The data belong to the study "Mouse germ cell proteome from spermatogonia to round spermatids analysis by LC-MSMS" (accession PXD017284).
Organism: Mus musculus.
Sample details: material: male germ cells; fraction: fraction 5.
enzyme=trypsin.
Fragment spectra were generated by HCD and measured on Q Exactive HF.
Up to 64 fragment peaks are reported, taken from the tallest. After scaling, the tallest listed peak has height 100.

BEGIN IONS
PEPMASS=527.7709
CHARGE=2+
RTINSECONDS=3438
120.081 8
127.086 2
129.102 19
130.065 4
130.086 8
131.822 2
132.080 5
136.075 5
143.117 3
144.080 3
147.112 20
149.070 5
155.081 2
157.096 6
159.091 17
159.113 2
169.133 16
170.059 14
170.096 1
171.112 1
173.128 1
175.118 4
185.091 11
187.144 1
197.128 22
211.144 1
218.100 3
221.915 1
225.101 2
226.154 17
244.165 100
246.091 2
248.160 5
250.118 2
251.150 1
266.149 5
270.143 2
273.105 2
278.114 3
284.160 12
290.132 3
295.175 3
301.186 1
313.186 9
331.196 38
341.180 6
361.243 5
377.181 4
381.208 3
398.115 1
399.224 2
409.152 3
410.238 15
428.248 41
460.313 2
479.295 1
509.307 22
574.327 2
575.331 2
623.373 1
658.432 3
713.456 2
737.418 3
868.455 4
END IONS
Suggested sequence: WMNYVLTK
Estimated probability: 90%
Modified residues: none
Theoretical neutral mass: 1053.5317 Da
Error: -4.3 ppm
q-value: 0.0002
Measured neutral mass: 1053.527 Da
Fragment matches: [(129.102, "y_1-H2O+"), (130.086, "y_1-NH3+"), (136.075, "imm. Y"), (147.112, "y_1+"), (159.091, "imm. W"), (248.160, "y_2+"), (290.132, "a_2+"), (361.243, "y_3+"), (460.313, "y_4+"), (623.373, "y_5+"), (737.418, "y_6+"), (868.455, "y_7+")]